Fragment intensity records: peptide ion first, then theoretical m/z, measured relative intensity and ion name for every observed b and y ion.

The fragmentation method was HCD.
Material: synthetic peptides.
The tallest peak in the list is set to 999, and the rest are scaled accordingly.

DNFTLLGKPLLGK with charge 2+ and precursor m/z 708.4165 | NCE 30
1) 147.113[90] = y1
2) 204.134[410] = y2
3) 230.077[919] = b2
4) 317.218[190] = y3
5) 328.229[20] = y6++
6) 377.146[360] = b3
7) 413.281[40] = y8++
8) 430.302[20] = y4
9) 469.823[70] = y9++
10) 478.193[400] = b4
11) 520.347[200] = y10++
12) 527.355[669] = y5
13) 591.277[150] = b5
14) 593.882[250] = y11++
15) 650.903[90] = y12++
16) 655.450[120] = y6
17) 704.361[110] = b6
18) 712.472[999] = y7
19) 761.383[20] = b7
20) 825.556[699] = y8
21) 889.478[10] = b8
22) 938.640[350] = y9
23) 1039.687[300] = y10
24) 1099.615[20] = b10
25) 1186.756[40] = y11
26) 1212.699[30] = b11

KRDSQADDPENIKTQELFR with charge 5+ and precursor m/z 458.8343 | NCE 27
1) 175.119[40] = y1
2) 322.187[160] = y2
3) 343.683[20] = b6++
4) 400.230[20] = b3
5) 401.196[120] = b7++
6) 435.271[110] = y3
7) 458.710[999] = b8++
8) 458.917[130] = y11+++
9) 461.261[160] = y7++
10) 507.236[160] = b9++
11) 517.803[70] = y8++
12) 564.314[60] = y4
13) 571.757[70] = b10++
14) 574.825[350] = y9++
15) 615.321[20] = b5
16) 628.779[30] = b11++
17) 639.346[30] = y10++
18) 685.321[20] = b12++
19) 686.358[20] = b6
20) 692.373[40] = y5
21) 793.420[130] = y6
22) 801.385[20] = b7
23) 916.412[40] = b8
24) 921.515[50] = y7

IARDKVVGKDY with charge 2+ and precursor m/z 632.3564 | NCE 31
1) 182.081[30] = y1
2) 185.128[20] = b2
3) 297.108[40] = y2
4) 341.230[30] = b3
5) 391.748[20] = b7++
6) 425.203[90] = y3
7) 456.257[90] = b4
8) 482.225[210] = y4
9) 484.306[999] = b9++
10) 541.819[729] = b10++
11) 575.814[40] = y10++
12) 581.293[110] = y5
13) 584.352[50] = b5
14) 683.420[170] = b6
15) 782.488[350] = b7
16) 808.456[30] = y7
17) 839.510[170] = b8
18) 967.605[30] = b9

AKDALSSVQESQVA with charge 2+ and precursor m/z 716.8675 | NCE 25
1) 189.123[709] = y2
2) 200.139[170] = b2
3) 315.166[270] = b3
4) 317.182[160] = y3
5) 386.203[160] = b4
6) 404.214[140] = y4
7) 450.743[40] = b9++
8) 499.287[689] = b5
9) 515.264[270] = b10++
10) 533.257[90] = y5
11) 558.780[240] = b11++
12) 586.320[370] = b6
13) 622.810[999] = b12++
14) 661.315[290] = y6
15) 672.344[969] = b13++
16) 673.352[160] = b7
17) 681.349[30] = y13++
18) 760.384[50] = y7
19) 772.420[470] = b8
20) 847.416[50] = y8
21) 900.479[380] = b9
22) 934.448[130] = y9
23) 1029.521[410] = b10
24) 1047.532[30] = y10
25) 1116.553[260] = b11
26) 1244.612[749] = b12

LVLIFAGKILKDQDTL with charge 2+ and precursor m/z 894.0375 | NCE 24
1) 132.102[62] = y1
2) 213.160[728] = b2
3) 233.150[62] = y2
4) 326.244[974] = b3
5) 439.328[321] = b4
6) 476.235[123] = y4
7) 586.396[148] = b5
8) 591.262[111] = y5
9) 601.343[37] = y11++
10) 656.424[111] = b12++
11) 657.433[185] = b6
12) 674.877[210] = y12++
13) 714.455[49] = b7
14) 719.357[407] = y6
15) 731.419[271] = y13++
16) 777.966[999] = b14++
17) 787.961[679] = y14++
18) 828.490[518] = b15++
19) 832.441[271] = y7
20) 837.495[284] = y15++
21) 842.550[111] = b8
22) 945.525[222] = y8
23) 955.634[271] = b9
24) 1068.718[321] = b10
25) 1073.620[99] = y9
26) 1130.642[395] = y10
27) 1196.813[136] = b11
28) 1201.679[284] = y11
29) 1311.840[99] = b12
30) 1348.747[493] = y12
31) 1461.831[111] = y13
32) 1574.915[49] = y14

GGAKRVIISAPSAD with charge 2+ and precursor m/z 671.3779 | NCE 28
1) 134.045[10] = y1
2) 205.082[50] = y2
3) 292.114[40] = y3
4) 389.167[999] = y4
5) 460.204[110] = y5
6) 477.298[120] = b10++
7) 525.825[180] = b11++
8) 547.236[70] = y6
9) 569.352[280] = b6
10) 604.859[270] = b13++
11) 614.356[20] = y12++
12) 660.320[40] = y7
13) 682.436[100] = b7
14) 795.520[230] = b8
15) 882.552[90] = b9
16) 953.589[759] = b10
17) 1028.573[10] = y10
18) 1137.674[20] = b12

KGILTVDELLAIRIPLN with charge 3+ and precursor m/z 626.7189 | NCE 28
1) 133.061[390] = y1
2) 246.145[40] = y2
3) 299.208[20] = b3
4) 343.198[410] = y3
5) 364.221[10] = b7++
6) 398.756[50] = y7++
7) 412.292[50] = b4
8) 428.742[90] = b8++
9) 455.298[60] = y8++
10) 456.282[100] = y4
11) 485.284[110] = b9++
12) 513.340[30] = b5
13) 541.826[80] = b10++
14) 577.345[30] = b11++
15) 612.383[260] = y5
16) 711.938[589] = b13++
17) 725.467[549] = y6
18) 727.435[90] = b7
19) 768.480[999] = b14++
20) 796.504[889] = y7
21) 817.006[60] = b15++
22) 856.477[639] = b8
23) 873.548[719] = b16++
24) 909.588[290] = y8
25) 969.562[849] = b9
26) 1022.672[10] = y9
27) 1082.646[110] = b10
28) 1153.683[70] = b11

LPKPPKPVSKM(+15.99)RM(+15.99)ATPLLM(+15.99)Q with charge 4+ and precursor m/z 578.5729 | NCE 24
1) 147.076[885] = y1
2) 211.144[57] = b2
3) 294.112[340] = y2
4) 339.239[68] = b3
5) 407.196[45] = y3
6) 565.653[68] = b15+++
7) 598.004[57] = b16+++
8) 617.333[23] = y5
9) 635.699[659] = b17+++
10) 661.440[11] = b6
11) 673.393[999] = b18+++
12) 722.405[681] = b19+++
13) 847.976[34] = b15++
14) 953.044[125] = b17++
15) 1009.586[57] = b18++

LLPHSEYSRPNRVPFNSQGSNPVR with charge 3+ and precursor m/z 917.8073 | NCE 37
1) 175.119[999] = y1
2) 227.175[185] = b2
3) 274.187[74] = y2
4) 371.240[296] = y3
5) 461.287[74] = b4
6) 601.799[111] = y11++
7) 629.337[148] = y6
8) 725.881[185] = b12++
9) 729.384[111] = y13++
10) 757.395[148] = y7
11) 834.932[444] = y15++
12) 844.427[222] = y8
13) 956.498[74] = y17++
14) 958.470[185] = y9
15) 1038.030[111] = y18++
16) 1083.558[74] = b9
17) 1090.553[74] = b19++
18) 1102.551[74] = y19++
19) 1105.538[111] = y10
20) 1134.069[74] = b20++
21) 1146.067[111] = y20++
22) 1191.091[259] = b21++
23) 1202.591[777] = y11
24) 1214.597[74] = y21++
25) 1239.617[111] = b22++
26) 1263.123[111] = y22++
27) 1289.151[74] = b23++
28) 1301.660[185] = y12

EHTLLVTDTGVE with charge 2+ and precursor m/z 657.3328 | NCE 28
1) 148.060[999] = y1
2) 247.129[430] = y2
3) 267.109[110] = b2
4) 304.150[130] = y3
5) 347.200[30] = b6++
6) 368.156[100] = b3
7) 397.724[40] = b7++
8) 405.198[160] = y4
9) 455.237[60] = b8++
10) 481.241[170] = b4
11) 505.761[140] = b9++
12) 520.225[30] = y5
13) 534.272[200] = b10++
14) 583.806[50] = b11++
15) 594.325[450] = b5
16) 621.273[140] = y6
17) 693.393[659] = b6
18) 720.341[30] = y7
19) 794.441[140] = b7
20) 833.425[10] = y8
21) 909.468[160] = b8
22) 1010.515[140] = b9
23) 1067.537[819] = b10
24) 1166.605[170] = b11

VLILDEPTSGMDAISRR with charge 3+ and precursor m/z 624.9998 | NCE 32
1) 175.119[70] = y1
2) 213.160[500] = b2
3) 326.244[130] = b3
4) 547.275[20] = y10++
5) 595.801[549] = y11++
6) 602.373[110] = y5
7) 660.322[569] = y12++
8) 717.836[759] = y13++
9) 774.378[999] = y14++
10) 830.920[969] = y15++
11) 887.462[120] = y16++

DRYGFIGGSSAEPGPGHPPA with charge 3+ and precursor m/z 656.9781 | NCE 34
1) 187.108[270] = y2
2) 272.135[60] = b2
3) 284.160[969] = y3
4) 288.150[80] = y6++
5) 316.661[40] = y7++
6) 365.188[679] = y8++
7) 405.201[50] = b7++
8) 421.219[60] = y4
9) 433.711[80] = b8++
10) 477.227[20] = b9++
11) 478.241[30] = y5
12) 492.220[20] = b4
13) 575.294[250] = y6
14) 632.315[280] = y7
15) 639.289[250] = b5
16) 729.368[999] = y8
17) 752.373[370] = b6
18) 809.394[140] = b7
19) 858.410[50] = y9
20) 866.416[170] = b8
21) 929.448[40] = y10
22) 953.448[90] = b9
23) 1040.480[80] = b10
24) 1111.517[120] = b11
25) 1240.559[150] = b12

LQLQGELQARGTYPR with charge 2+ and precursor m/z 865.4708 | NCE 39
1) 175.119[189] = y1
2) 242.150[999] = b2
3) 272.172[168] = y2
4) 355.234[105] = b3
5) 410.725[11] = y7++
6) 435.235[63] = y3
7) 474.754[21] = y8++
8) 531.296[105] = y9++
9) 536.283[42] = y4
10) 593.304[168] = y5
11) 624.328[42] = y11++
12) 669.357[21] = b6
13) 688.357[32] = y12++
14) 744.900[95] = y13++
15) 778.415[21] = b14++
16) 782.441[21] = b7
17) 808.929[42] = y14++
18) 948.501[32] = y8
19) 1061.585[32] = y9
20) 1137.637[21] = b10
21) 1247.649[53] = y11
22) 1295.707[21] = b12
23) 1375.708[21] = y12
24) 1458.770[42] = b13
25) 1488.792[21] = y13
26) 1555.823[21] = b14

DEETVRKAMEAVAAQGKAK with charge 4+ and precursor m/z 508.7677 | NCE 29
1) 147.113[454] = y1
2) 218.150[136] = y2
3) 245.077[772] = b2
4) 266.166[136] = y5++
5) 301.685[227] = y6++
6) 337.203[227] = y7++
7) 346.245[91] = y3
8) 374.119[136] = b3
9) 386.737[45] = y8++
10) 403.266[818] = y4
11) 420.868[45] = b11+++
12) 465.238[136] = b8++
13) 486.777[91] = y10++
14) 530.758[45] = b9++
15) 531.325[545] = y5
16) 552.298[45] = y11++
17) 553.651[409] = y16+++
18) 587.816[91] = y12++
19) 595.280[91] = b10++
20) 596.665[999] = y17+++
21) 602.362[590] = y6
22) 629.319[91] = b18+++
23) 630.798[636] = b11++
24) 673.399[545] = y7
25) 680.332[636] = b12++
26) 715.851[363] = b13++
27) 751.369[91] = b14++
28) 772.468[91] = y8
29) 929.469[45] = b8